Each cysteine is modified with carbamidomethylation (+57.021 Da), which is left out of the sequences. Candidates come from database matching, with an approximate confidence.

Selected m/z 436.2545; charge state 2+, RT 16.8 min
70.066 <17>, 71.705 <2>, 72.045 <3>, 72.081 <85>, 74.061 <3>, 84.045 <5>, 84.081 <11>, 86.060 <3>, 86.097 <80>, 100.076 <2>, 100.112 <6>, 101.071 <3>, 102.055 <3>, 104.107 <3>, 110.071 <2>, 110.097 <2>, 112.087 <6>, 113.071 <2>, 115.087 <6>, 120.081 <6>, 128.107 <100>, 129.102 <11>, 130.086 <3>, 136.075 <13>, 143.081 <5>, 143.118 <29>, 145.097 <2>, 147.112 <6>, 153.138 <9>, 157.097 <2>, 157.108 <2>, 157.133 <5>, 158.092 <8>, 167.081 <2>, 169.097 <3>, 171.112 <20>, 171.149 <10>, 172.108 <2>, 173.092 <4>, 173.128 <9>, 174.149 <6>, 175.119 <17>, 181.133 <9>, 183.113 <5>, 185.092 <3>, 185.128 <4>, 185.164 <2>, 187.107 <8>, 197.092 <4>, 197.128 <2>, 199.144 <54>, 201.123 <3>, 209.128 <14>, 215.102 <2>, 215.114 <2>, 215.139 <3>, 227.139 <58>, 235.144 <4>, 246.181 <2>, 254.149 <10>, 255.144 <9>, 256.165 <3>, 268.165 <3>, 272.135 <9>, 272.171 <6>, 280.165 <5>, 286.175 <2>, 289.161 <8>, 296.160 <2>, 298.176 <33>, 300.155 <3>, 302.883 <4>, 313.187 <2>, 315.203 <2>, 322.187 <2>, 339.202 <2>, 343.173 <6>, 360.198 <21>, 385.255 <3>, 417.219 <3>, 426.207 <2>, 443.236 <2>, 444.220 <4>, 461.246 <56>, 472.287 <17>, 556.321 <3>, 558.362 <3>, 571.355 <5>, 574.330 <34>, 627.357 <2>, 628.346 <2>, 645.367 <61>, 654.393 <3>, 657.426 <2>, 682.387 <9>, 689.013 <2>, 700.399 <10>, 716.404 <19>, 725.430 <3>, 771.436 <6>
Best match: [Acetyl]-LAALTAGGR
Estimated confidence: likely
Observed mass: 870.494 Da
Fragment annotation: 175.119 -> y1; 289.161 -> y3; 360.198 -> y4; 461.246 -> y5; 574.330 -> y6; 645.367 -> y7; 716.404 -> y8; 227.139 -> b2; 298.176 -> b3; 157.108 -> y1-H2O; 158.092 -> y1-NH3; 215.114 -> y2-NH3; 272.135 -> y3-NH3; 343.173 -> y4-NH3; 443.236 -> y5-H2O; 444.220 -> y5-NH3; 556.321 -> y6-H2O; 627.357 -> y7-H2O; 628.346 -> y7-NH3; 209.128 -> b2-H2O; 280.165 -> b3-H2O; 128.107 -> a1; 199.144 -> a2; 115.087 -> int AA-CO; 143.081 -> int AA; 145.097 -> int TA-CO; 157.133 -> int AL-CO; 173.092 -> int TA; 185.128 -> int AL; 197.128 -> int LT-H2O; 215.139 -> int LT; 256.165 -> int AAL; 268.165 -> int ALT-H2O; 286.175 -> int ALT; 74.061 -> immonium T; 86.097 -> immonium L/I; 112.087 -> immonium R-NH3

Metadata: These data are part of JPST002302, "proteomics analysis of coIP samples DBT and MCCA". Sample from Mus musculus. Recorded for this sample: genotype: wild type; treatment: IgG control pull-down. Proteins were subjected to digestion with trypsin. Fragmentation was carried out by HCD, with Q Exactive as the instrument.